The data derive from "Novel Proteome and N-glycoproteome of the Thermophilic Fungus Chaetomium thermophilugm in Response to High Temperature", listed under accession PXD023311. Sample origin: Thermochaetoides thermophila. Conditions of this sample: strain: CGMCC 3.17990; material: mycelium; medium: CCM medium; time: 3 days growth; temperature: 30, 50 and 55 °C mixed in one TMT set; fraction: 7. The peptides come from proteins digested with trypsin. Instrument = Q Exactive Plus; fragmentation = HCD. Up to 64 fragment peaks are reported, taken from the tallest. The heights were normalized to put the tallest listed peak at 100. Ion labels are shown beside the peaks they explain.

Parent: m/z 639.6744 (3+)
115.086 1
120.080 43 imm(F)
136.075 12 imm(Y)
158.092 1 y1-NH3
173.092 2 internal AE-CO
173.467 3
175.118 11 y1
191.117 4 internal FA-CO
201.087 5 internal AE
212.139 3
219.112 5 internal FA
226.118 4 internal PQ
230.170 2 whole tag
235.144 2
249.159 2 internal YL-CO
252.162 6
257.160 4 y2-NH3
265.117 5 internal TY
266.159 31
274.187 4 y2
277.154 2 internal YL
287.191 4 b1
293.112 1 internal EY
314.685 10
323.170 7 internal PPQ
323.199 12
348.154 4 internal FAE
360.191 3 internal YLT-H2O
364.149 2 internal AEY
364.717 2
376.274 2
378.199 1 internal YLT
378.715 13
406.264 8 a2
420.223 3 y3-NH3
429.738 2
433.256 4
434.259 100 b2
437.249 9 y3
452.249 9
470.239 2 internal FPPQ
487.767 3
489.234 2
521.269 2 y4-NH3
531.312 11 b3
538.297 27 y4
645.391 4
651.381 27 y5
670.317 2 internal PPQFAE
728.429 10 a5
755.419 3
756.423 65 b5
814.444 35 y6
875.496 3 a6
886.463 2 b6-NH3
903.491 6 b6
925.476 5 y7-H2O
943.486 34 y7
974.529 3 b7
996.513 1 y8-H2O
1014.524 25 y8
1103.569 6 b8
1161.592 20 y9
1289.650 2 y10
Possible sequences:
#1 [+229.1629]-GFPPQFAEYLTYVR | 99%
Modifications: a TMT 6/10/11-plex tag on the N-terminus
Calculated monoisotopic mass: 1916.0035 Da
Error: -1.1 ppm
Explained intensity: 83%
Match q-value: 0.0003
Source protein: non-specific serine/threonine protein kinase (CTHT_0045140, G0S9A6)
Position in protein: 235-248
Taxon: Chaetomium thermophilum